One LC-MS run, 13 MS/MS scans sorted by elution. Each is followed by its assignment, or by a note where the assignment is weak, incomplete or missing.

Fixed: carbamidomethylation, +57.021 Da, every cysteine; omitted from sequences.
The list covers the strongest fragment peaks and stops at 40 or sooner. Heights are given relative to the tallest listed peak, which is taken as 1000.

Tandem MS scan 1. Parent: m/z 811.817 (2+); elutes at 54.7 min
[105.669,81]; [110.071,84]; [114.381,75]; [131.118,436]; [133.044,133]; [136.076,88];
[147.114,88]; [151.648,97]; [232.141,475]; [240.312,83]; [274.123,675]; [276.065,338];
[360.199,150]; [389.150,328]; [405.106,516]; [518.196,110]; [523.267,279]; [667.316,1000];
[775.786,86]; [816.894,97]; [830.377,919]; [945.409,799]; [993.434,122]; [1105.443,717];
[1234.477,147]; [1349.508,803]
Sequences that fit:
* ICDECN(deam)YGSYQGR (confidence 99%)
Order not fixed by the main ion series: I1-C2, G8-S9, G12-R13
What each peak is: y2 232.141, y3 360.199, y4 523.267, y6 667.316, y7 830.377, y8 945.409, y9 1105.443, y10 1234.477, y11 1349.508, b2 274.123, b3 389.150, b4 518.196, CD internal 276.065, CDE internal 405.106, immonium C(cam) 133.044, immonium Y 136.076

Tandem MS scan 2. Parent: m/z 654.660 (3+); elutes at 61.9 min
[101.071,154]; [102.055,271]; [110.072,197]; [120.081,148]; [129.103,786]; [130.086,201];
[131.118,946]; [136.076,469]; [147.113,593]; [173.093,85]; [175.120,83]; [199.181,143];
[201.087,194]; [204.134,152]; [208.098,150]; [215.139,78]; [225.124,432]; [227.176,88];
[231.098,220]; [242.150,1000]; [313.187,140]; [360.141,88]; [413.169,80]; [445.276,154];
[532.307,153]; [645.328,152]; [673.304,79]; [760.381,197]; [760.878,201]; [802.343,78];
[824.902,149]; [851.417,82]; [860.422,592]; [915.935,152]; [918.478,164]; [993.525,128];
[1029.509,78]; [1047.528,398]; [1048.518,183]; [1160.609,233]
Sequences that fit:
* LQAETEELEEEKSGLQK as its M+1 isotope (confidence 90%)
Order not fixed by the main ion series: L1-Q2, T5-E6, E10-K12, G14-Q16
What each peak is: y1 147.113, y4 445.276, y5 532.307, y8 918.478, y9 1047.528, y10 1160.609, y11++ 645.328, y13++ 760.381, y14++ 824.902, y15++ 860.422, b2 242.150, b3 313.187, y1-H2O 129.103, y1-NH3 130.086, y9-H2O 1029.509, y15-H2O++ 851.417, y16-NH3++ 915.935, b2-NH3 225.124, AE-CO internal 173.093, AE internal 201.087, ET internal 231.098, ETE internal 360.141, immonium Q 101.071, immonium E 102.055, y13++ isotope 760.878

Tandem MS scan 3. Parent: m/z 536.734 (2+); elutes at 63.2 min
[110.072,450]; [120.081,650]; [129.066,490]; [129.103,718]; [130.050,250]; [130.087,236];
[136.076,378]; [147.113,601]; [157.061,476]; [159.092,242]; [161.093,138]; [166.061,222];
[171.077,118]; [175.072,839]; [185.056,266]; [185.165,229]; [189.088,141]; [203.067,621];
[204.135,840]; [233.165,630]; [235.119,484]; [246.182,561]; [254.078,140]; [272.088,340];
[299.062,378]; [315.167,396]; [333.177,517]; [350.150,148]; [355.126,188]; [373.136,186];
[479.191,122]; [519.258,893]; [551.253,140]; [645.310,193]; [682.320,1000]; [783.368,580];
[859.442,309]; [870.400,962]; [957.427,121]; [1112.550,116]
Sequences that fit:
* N(deam)SSTYWEGK (confidence 99%)
Order not fixed by the main ion series: none
What each peak is: y1 147.113, y2 204.135, y3 333.177, y4 519.258, y5 682.320, y6 783.368, y7 870.400, y8 957.427, b2 203.067, y1-H2O 129.103, y1-NH3 130.087, y3-H2O 315.167, b2-H2O 185.056, b3-H2O 272.088, b4-H2O 373.136, a2 175.072, ST-CO internal 161.093, ST-H2O internal 171.077, ST internal 189.088, YW internal 350.150, YWE internal 479.191, immonium Y 136.076, immonium W 159.092

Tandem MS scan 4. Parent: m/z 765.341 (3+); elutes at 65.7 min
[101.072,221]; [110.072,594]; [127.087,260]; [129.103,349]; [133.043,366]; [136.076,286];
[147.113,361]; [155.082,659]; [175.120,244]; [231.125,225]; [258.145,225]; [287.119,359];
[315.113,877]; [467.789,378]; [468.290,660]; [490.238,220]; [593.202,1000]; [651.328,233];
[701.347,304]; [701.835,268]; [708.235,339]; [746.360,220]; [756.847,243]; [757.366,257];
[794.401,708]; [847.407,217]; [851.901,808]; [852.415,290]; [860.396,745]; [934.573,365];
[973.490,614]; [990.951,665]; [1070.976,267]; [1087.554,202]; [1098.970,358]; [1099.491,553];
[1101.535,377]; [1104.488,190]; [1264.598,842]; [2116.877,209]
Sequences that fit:
* PGCYDN(deam)GKHYQINQQWER (confidence 99%)
Order not fixed by the main ion series: Y4-D5, G7-K8, W16-E17
What each peak is: y1 175.120, y3 490.238, y5 746.360, y6 860.396, y7 973.490, y8 1101.535, y9 1264.598, y10++ 701.347, y17++ 1098.970, b2 155.082, b3 315.113, b5 593.202, b6 708.235, a2 127.087, a3 287.119, immonium Q 101.072, immonium H 110.072, immonium C(cam) 133.043, immonium Y 136.076

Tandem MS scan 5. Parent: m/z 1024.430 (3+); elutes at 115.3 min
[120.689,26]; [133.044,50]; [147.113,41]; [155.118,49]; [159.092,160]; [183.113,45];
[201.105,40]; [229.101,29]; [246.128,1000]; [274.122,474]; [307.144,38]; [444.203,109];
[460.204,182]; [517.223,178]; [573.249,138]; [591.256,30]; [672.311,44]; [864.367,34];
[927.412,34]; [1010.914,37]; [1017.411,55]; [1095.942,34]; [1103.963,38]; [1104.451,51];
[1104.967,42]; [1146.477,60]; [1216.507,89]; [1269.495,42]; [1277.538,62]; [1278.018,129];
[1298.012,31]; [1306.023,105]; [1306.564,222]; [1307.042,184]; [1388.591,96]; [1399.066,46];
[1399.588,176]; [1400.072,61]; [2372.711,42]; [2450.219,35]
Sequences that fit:
* CIWGPSYWCQNTETAAQCNAVEHCK as its M+1 isotope (confidence 90%)
Order not fixed by the main ion series: C1-I2, P5-Y7, C9-E13, T14-A15, A16-Q17, C18-A20
What each peak is: y1 147.113, y2 307.144, y3 444.203, y4 573.249, y5 672.311, y8 1017.411, y10 1216.507, y12 1388.591, y17++ 1010.914, y18++ 1103.963, y21++ 1277.538, y22++ 1306.023, y23++ 1399.066, b2 274.122, b3 460.204, b4 517.223, b7 864.367, a1 133.044, a2 246.128, immonium W 159.092

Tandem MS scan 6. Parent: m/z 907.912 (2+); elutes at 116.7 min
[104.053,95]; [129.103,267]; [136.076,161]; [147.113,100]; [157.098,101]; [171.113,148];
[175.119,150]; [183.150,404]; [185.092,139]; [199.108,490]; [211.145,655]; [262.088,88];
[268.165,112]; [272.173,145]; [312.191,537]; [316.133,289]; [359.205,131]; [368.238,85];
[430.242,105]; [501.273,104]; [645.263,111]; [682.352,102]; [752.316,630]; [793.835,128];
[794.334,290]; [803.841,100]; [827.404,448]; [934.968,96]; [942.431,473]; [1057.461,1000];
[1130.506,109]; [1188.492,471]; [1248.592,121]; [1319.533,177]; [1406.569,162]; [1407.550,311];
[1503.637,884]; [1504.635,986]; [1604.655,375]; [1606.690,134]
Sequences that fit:
* LPTPSMMN(deam)DYYAASPR (confidence 99%)
Order not fixed by the main ion series: L1-P2
What each peak is: y1 175.119, y2 272.173, y3 359.205, y4 430.242, y5 501.273, y7 827.404, y8 942.431, y9 1057.461, y10 1188.492, y11 1319.533, y12 1406.569, y13 1503.637, y13++ 752.316, y14 1604.655, b2 211.145, b3 312.191, y14-H2O++ 793.835, y14-NH3++ 794.334, a2 183.150, PS-CO internal 157.098, PT-CO internal 171.113, PS internal 185.092, PT internal 199.108, PSM internal 316.133, immonium M 104.053, immonium Y 136.076, y13 isotope 1504.635

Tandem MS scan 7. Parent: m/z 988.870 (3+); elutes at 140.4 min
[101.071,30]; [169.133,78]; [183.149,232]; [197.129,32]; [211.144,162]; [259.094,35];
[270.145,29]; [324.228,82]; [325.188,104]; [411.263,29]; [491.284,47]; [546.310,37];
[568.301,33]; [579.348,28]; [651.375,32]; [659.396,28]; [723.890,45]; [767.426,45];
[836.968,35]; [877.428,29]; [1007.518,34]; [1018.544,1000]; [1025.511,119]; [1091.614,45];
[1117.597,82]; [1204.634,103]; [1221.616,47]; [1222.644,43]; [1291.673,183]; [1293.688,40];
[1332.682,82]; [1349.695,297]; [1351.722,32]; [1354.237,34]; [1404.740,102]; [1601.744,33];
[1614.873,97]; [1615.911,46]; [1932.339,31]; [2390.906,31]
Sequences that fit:
* EEPVLKEEAPVQPILSSVPTTEVSTGVK as its M+1 isotope (confidence 90%)
Order not fixed by the main ion series: P3-L5, K6-A9, P10-V11, P19-V23, S24-K28
What each peak is: y5 491.284, y10 1018.544, y11 1117.597, y12 1204.634, y13 1291.673, y14 1404.740, y16 1614.873, b2 259.094, b5 568.301, b9 1025.511, b11 1221.616, b12 1349.695, b13++ 723.890, b15++ 836.968, b9-H2O 1007.518, b12-NH3 1332.682, PV-CO internal 169.133, PI-CO internal 183.149, PV internal 197.129, PI internal 211.144, PIL internal 324.228, PVQ internal 325.188, PILS internal 411.263, immonium Q 101.071

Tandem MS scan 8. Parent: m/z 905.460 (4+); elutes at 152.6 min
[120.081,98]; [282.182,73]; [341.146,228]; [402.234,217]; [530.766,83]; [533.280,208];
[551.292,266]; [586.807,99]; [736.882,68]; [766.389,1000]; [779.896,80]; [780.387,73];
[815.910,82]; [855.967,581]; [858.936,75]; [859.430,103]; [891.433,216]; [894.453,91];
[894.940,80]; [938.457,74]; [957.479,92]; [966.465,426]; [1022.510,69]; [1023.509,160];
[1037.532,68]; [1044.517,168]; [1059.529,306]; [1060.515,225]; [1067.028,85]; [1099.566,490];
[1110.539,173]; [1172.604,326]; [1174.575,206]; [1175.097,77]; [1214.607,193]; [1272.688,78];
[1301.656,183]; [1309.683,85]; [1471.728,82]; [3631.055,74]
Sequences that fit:
* AQHTLPQDPAIVQSSLGSASASPFQ(deam)PHVPYSPFR (confidence 90%)
Order not fixed by the main ion series: A1-L5, P6-D8, P9-A10, L16-G17, P23-Q25, P26-V28, P29-R34
What each peak is: y6 766.389, y9 1099.566, y12++ 736.882, y13++ 780.387, y14++ 815.910, y15++ 859.430, y16++ 894.940, y17++ 938.457, y19++ 1023.509, y20++ 1067.028, y21++ 1110.539, y22++ 1174.575, b5 551.292, b8 891.433, b10 1059.529, b11 1172.604, b11++ 586.807, b5-H2O 533.280, PAI internal 282.182, PQD internal 341.146, immonium F 120.081

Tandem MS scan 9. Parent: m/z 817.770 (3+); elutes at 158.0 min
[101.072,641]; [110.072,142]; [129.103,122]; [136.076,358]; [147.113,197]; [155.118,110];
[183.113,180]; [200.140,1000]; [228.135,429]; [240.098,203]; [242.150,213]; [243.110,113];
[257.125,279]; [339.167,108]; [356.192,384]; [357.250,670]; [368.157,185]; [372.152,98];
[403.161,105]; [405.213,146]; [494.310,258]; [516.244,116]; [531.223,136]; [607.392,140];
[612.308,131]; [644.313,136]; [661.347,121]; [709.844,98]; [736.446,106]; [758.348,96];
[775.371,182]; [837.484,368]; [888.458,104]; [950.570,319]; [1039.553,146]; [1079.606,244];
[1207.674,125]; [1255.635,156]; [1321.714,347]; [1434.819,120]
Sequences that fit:
* NLQQQYLQ(deam)INQEITELHPLK (confidence 75%)
* NLQQQYLQINQEITELHPLK as its M+1 isotope (confidence 20%)
What each peak is for the first candidate: y1 147.113, y3 357.250, y4 494.310, y5 607.392, y6 736.446, y7 837.484, y8 950.570, y9 1079.606, y10 1207.674, y11 1321.714, y11++ 661.347, y12 1434.819, b2 228.135, b3 356.192, b5 612.308, b6 775.371, b7 888.458, y1-H2O 129.103, y17-H2O++ 1039.553, b3-NH3 339.167, b6-NH3 758.348, a2 200.140, LQ internal 242.150, NQ internal 243.110, QQ internal 257.125, NQE internal 372.152, QYL internal 405.213, immonium Q 101.072, immonium H 110.072, immonium Y 136.076

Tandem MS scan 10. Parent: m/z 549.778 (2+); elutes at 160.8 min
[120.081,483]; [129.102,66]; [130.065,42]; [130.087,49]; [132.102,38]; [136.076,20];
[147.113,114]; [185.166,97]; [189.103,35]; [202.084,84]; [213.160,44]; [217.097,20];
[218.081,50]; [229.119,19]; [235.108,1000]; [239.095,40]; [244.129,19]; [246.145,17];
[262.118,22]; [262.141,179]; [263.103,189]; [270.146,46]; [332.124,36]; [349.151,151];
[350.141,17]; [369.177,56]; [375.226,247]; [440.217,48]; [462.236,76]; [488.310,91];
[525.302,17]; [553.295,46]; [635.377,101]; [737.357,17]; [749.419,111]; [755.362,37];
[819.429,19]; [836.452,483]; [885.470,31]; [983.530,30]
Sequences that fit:
* N(deam)FSNFILDK (confidence 99%)
Order not fixed by the main ion series: none
What each peak is: y1 147.113, y2 262.141, y3 375.226, y4 488.310, y5 635.377, y6 749.419, y7 836.452, y8 983.530, b2 263.103, b3 350.141, y1-H2O 129.102, y1-NH3 130.087, y2-H2O 244.129, y7-NH3 819.429, b3-H2O 332.124, a2 235.108, SN internal 202.084, LD internal 229.119, NF internal 262.118, FSN internal 349.151, SNFI internal 462.236, immonium F 120.081

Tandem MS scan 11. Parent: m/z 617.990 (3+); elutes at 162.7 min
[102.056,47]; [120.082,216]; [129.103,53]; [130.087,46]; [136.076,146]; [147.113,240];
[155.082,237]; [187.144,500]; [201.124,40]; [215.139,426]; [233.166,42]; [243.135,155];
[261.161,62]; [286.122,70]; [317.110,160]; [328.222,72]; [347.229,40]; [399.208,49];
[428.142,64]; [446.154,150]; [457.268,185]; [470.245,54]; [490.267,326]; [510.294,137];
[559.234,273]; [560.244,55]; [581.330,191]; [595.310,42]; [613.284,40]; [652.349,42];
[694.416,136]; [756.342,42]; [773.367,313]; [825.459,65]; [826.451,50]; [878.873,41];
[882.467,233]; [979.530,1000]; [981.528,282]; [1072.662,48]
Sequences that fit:
* TILESNDVPGMLAYSLK as its M+1 isotope (confidence 90%)
Order not fixed by the main ion series: T1-I2, S5-D7, S15-L16
What each peak is: y1 147.113, y3 347.229, y4 510.294, y5 581.330, y6 694.416, y7 825.459, y8 882.467, y9 979.530, y9++ 490.267, b2 215.139, b3 328.222, b4 457.268, b7 773.367, y1-H2O 129.103, y1-NH3 130.087, b7-NH3 756.342, a2 187.144, PG internal 155.082, SL internal 201.124, LE internal 243.135, PGM internal 286.122, SND internal 317.110, PGML internal 399.208, ESND internal 446.154, PGMLA internal 470.245, immonium E 102.056, immonium Y 136.076

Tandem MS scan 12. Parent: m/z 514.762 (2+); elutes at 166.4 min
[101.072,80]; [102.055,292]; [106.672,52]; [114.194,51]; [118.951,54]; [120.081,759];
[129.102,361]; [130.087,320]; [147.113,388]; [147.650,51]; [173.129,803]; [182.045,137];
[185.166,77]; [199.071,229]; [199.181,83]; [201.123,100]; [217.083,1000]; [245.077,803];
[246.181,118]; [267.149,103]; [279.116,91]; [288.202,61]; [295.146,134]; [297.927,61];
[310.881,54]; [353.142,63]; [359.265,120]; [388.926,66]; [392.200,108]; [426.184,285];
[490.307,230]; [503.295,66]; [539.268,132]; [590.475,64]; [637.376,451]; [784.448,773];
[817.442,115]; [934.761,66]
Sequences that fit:
* N(deam)EFFMLVK (confidence 99%)
Order not fixed by the main ion series: N1-E2
What each peak is: y1 147.113, y2 246.181, y3 359.265, y4 490.307, y5 637.376, y6 784.448, b2 245.077, y1-H2O 129.102, y1-NH3 130.087, a2 217.083, FF-CO internal 267.149, FM internal 279.116, FF internal 295.146, FML internal 392.200, FFM internal 426.184, FFML internal 539.268, immonium E 102.055, immonium F 120.081

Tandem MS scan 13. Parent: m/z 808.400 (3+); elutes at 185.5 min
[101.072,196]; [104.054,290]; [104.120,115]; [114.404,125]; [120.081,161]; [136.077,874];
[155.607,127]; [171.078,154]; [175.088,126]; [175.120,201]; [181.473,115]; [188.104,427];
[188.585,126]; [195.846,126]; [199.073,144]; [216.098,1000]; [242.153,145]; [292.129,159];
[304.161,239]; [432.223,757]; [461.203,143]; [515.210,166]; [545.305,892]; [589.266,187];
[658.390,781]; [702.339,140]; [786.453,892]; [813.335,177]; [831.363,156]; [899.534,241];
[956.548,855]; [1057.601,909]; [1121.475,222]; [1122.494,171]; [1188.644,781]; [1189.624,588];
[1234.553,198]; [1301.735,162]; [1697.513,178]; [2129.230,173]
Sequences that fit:
* NTSTEPAEYQLMTGLQILQER as its M+1 isotope (confidence 75%)
* NTSTEPAEYQ(deam)LMTGLQILQER (confidence 15%)
What each peak is for the first candidate: y1 175.120, y2 304.161, y3 432.223, y4 545.305, y5 658.390, y6 786.453, y7 899.534, y8 956.548, y9 1057.601, y10 1188.644, y11 1301.735, b2 216.098, b10 1121.475, b11 1234.553, b2-NH3 199.073, b5-H2O 515.210, b8-NH3 813.335, a2 188.104, QL internal 242.153, YQ internal 292.129, PAEY internal 461.203, PAEYQ internal 589.266, immonium Q 101.072, immonium M 104.054, immonium Y 136.077

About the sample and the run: The sample comes from Homo sapiens. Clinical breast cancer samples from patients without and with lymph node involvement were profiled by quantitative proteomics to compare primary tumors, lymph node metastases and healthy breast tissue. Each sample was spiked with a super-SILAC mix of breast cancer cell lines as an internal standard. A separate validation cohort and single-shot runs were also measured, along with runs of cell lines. The sample: material: cell line. Enzyme used for proteolysis: trypsin. Peptides were fragmented with HCD.